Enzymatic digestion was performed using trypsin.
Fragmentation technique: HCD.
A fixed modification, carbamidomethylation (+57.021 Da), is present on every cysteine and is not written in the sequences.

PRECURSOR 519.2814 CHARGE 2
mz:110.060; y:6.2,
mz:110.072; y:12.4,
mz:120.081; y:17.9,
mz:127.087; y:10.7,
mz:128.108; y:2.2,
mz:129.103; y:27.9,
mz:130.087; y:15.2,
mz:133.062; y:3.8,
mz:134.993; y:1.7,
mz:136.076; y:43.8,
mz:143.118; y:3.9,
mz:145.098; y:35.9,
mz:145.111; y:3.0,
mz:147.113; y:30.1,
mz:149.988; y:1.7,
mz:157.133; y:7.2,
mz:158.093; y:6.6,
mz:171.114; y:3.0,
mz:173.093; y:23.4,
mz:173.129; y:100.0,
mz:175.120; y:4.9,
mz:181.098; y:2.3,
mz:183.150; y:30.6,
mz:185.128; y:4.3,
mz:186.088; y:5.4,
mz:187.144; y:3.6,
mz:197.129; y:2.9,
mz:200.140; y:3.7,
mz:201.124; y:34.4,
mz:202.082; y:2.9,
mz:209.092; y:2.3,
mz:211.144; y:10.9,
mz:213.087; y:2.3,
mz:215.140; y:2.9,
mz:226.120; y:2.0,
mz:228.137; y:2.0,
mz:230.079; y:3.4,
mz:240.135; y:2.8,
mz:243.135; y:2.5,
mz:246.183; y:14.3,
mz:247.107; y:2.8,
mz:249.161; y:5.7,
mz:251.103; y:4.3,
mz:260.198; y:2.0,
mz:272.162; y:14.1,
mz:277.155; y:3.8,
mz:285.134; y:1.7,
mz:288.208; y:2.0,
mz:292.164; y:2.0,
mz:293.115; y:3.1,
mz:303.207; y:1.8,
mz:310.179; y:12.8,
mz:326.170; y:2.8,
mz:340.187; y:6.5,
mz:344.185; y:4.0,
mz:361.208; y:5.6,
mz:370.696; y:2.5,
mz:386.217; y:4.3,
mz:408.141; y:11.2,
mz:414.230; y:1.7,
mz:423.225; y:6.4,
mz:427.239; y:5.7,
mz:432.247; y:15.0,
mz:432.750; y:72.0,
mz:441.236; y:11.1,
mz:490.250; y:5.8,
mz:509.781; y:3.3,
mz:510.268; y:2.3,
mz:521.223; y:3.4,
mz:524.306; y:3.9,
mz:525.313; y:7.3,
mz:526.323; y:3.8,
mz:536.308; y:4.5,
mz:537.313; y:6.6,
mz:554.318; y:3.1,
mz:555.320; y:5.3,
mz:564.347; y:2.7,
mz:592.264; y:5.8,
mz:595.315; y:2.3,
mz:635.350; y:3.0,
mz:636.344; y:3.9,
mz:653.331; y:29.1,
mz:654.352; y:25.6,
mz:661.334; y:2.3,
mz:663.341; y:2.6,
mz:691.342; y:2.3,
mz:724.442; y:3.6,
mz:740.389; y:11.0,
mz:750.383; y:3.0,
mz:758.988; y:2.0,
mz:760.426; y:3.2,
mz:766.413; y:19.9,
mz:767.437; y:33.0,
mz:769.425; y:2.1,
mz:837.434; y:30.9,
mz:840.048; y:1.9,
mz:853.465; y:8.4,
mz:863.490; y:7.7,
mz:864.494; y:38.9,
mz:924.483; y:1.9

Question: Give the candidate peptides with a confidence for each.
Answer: SLALYEDVK [0.99]

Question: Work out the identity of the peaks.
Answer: a2+ = 173.129, imm(Y) = 136.076, b2+ = 201.124, y7+ = 837.434, y1+ = 147.113, y1-H2O+ = 129.103, y1-NH3+ = 130.087, y2+ = 246.183, b3+ = 272.162, int YED = 408.141, y4+ = 490.250, y3+ = 361.208, y3-NH3+ = 344.185, int LYED = 521.223, precursor-H2O++ = 510.268

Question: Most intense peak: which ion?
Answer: That's a2+ at m/z 173.129, in other words the first 2 residues (SL), charge 1+, minus CO.

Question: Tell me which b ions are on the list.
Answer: b2 and b3.

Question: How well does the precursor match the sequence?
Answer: The mass error is +4.0 ppm, as the calculated m/z is 519.2793.